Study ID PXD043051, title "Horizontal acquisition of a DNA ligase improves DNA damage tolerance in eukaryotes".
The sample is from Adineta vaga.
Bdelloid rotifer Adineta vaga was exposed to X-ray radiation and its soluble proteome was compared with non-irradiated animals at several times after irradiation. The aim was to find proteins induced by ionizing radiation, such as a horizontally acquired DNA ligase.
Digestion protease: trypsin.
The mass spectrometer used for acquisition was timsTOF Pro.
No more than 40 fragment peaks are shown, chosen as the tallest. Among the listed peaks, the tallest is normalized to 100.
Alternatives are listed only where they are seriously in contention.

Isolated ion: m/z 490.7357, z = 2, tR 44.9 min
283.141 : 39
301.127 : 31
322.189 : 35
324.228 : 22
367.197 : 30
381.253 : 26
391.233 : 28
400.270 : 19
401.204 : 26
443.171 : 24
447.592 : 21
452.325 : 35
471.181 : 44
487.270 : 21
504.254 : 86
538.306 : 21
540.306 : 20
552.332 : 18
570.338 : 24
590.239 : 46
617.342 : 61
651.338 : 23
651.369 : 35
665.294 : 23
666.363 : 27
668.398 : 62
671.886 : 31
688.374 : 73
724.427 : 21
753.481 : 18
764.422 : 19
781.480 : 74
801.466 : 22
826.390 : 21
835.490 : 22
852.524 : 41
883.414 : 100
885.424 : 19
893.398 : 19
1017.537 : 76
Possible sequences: {"PGQC(cam)FPFK": "98%"}
Molecular formula: C46H65N11O11S; Theoretical neutral mass: 979.4586 Da; Error: -1.8 ppm; Share of listed intensity explained: 20%; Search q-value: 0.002; Neutral mass: 979.457 Da; Residues the ladder does not order: P6-K8
Labelled peaks:
283.141	b3
391.233	y3
443.171	b4
538.306	y4
590.239	b5
826.390	y6
883.414	y7